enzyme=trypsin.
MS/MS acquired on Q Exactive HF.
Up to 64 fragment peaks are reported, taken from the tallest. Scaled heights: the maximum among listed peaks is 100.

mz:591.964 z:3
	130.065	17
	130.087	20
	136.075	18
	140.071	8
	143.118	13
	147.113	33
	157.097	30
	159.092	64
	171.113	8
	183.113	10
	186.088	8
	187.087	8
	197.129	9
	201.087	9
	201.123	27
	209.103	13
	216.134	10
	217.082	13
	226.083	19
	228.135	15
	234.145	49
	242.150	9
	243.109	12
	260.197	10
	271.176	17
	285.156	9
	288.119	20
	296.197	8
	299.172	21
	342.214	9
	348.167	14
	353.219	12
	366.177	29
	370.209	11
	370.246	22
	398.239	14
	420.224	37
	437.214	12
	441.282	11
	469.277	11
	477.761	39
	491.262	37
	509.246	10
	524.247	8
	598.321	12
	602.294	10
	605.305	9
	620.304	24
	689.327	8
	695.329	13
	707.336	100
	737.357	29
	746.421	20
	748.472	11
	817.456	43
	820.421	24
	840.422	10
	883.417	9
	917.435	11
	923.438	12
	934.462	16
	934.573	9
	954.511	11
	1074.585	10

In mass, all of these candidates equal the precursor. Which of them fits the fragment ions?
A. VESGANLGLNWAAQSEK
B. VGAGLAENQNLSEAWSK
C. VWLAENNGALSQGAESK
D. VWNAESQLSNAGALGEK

B, namely VGAGLAENQNLSEAWSK.

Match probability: 99%
Fragment assignments: 130.087: y1-NH3 | 143.118: GL-CO internal | 147.113: y1 | 157.097: b2 | 159.092: immonium W | 171.113: GL internal | 183.113: LS-H2O internal | 186.088: GAG internal | 201.087: AE internal | 201.123: LS internal | 216.134: y2-H2O | 217.082: SE internal | 228.135: b3 | 234.145: y2 | 242.150: AGL internal | 243.109: NQ internal | 285.156: b4 | 288.119: SEA internal | 299.172: GAGL internal | 370.246: a5 | 398.239: b5 | 420.224: y3 | 441.282: a6 | 469.277: b6 | 491.262: y4 | 598.321: b7 | 602.294: y5-H2O | 620.304: y5 | 689.327: y6-H2O | 707.336: y6 | 820.421: y7 | 840.422: b9 | 917.435: y8-NH3 | 934.462: y8